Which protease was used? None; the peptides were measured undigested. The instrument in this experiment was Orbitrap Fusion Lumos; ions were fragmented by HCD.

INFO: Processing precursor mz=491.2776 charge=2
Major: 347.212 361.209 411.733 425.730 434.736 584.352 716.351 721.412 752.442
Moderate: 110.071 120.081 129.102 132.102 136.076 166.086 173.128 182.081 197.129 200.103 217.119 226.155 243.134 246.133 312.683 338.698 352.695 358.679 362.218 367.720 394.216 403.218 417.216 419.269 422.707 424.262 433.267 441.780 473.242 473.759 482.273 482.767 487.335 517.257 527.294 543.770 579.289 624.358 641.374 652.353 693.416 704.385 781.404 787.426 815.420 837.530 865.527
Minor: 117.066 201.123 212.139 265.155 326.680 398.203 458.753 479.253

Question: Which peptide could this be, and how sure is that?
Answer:
* SLRLNHEL (fairly confident)

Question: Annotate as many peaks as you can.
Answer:
immonium H	110.07
y(1)	132.10
a(2)	173.13
b(2)	201.12
y(2)-H2O	243.13
b(6)-NH3²⁺	352.70
b(6)²⁺	361.21
y(3)	398.20
b(7)-NH3²⁺	417.22
b(7)²⁺	425.73
parent-H2O²⁺	482.27
parent-NH3²⁺	482.77
b(5)	584.35
a(6)	693.42
b(6)-NH3	704.39
b(6)	721.41

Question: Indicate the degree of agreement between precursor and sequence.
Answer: We calculate m/z 491.2774, so the error is +0.3 ppm.

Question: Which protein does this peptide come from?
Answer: Cyclic AMP-dependent transcription factor ATF-6 alpha (ATF6, P18850), residues 476 to 483.

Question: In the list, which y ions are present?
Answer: y1 and y3.

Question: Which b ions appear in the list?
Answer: b2, b5, b6 and b7.